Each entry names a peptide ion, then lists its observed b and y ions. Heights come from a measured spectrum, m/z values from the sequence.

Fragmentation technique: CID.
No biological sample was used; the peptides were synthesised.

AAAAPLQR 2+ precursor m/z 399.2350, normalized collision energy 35
143.0815, 12 b2+; 175.1190, 2 y1+; 214.1186, 24 b3+; 257.1608, 34 y4++; 285.1557, 47 b4+;
292.6794, 3 y5++; 328.1979, 33 y6++; 363.7165, 5 y7++; 382.2085, 2 b5+; 416.2616, 1 y3+;
513.3143, 100 y4+; 584.3515, 23 y5+; 623.3511, 2 b7+; 655.3886, 38 y6+

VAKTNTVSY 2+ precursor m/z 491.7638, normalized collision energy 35
171.1128, 6 b2+; 182.0812, 27 y1+; 200.6314, 1 b4++; 269.1132, 77 y2+; 299.2078, 3 b3+;
357.7109, 4 b7++; 368.1816, 4 y3+; 400.2554, 2 b4+; 401.2269, 16 b8++; 469.2293, 6 y4+;
514.2984, 4 b5+; 583.2722, 2 y5+; 615.3461, 9 b6+; 684.3199, 7 y6+; 714.4145, 100 b7+;
801.4465, 35 b8+; 812.4149, 29 y7+; 883.4520, 6 y8+

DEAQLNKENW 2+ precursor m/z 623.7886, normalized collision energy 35
205.0972, 24 y1+; 245.0768, 30 b2+; 316.1139, 22 b3+; 319.1401, 28 y2+; 444.1725, 22 b4+;
448.1827, 7 y3+; 464.7222, 3 b8++; 466.2352, 4 y7++; 501.7538, 31 y8++; 521.7437, 42 b9++;
557.2566, 43 b5+; 566.2751, 3 y9++; 576.2776, 22 y4+; 671.2995, 18 b6+; 690.3206, 65 y5+;
799.3945, 12 b7+; 803.4046, 58 y6+; 928.4371, 55 b8+; 931.4632, 18 y7+; 1002.5003, 14 y8+;
1042.4800, 100 b9+

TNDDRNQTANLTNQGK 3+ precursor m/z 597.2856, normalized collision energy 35
204.1343, 3 y2+; 216.0979, 8 b2+; 331.1248, 5 b3+; 332.1928, 3 y3+; 358.6516, 2 b6++;
387.7089, 6 y7++; 422.6808, 14 b7++; 446.2358, 26 y4+; 473.7513, 26 y9++; 508.7232, 39 b9++;
537.7805, 2 y10++; 547.2834, 91 y5+; 565.7447, 29 b10++; 622.2867, 59 b11++; 660.3675, 35 y6+;
672.8525, 15 y12++; 716.2958, 3 b6+; 729.8320, 2 b13++; 730.3660, 15 y13++; 774.4105, 100 y7+;
787.8795, 79 y14++; 793.8613, 5 b14++; 822.3721, 5 b15++; 844.3544, 9 b7+; 845.4476, 39 y8+;
945.4020, 5 b8+; 946.4952, 9 y9+; 1016.4391, 9 b9+

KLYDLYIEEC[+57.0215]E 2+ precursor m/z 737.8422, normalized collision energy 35
308.0911, 27 y2+; 405.2496, 4 b3+; 437.1337, 13 y3+; 520.2766, 8 b4+; 566.1763, 38 y4+;
584.3002, 5 b9++; 633.3607, 39 b5+; 664.3156, 15 b10++; 679.2603, 44 y5+; 796.4240, 49 b6+;
842.3237, 40 y6+; 909.5081, 100 b7+; 955.4077, 6 y7+; 1038.5507, 39 b8+; 1070.4347, 7 y8+;
1167.5933, 39 b9+; 1233.4980, 3 y9+; 1327.6239, 10 b10+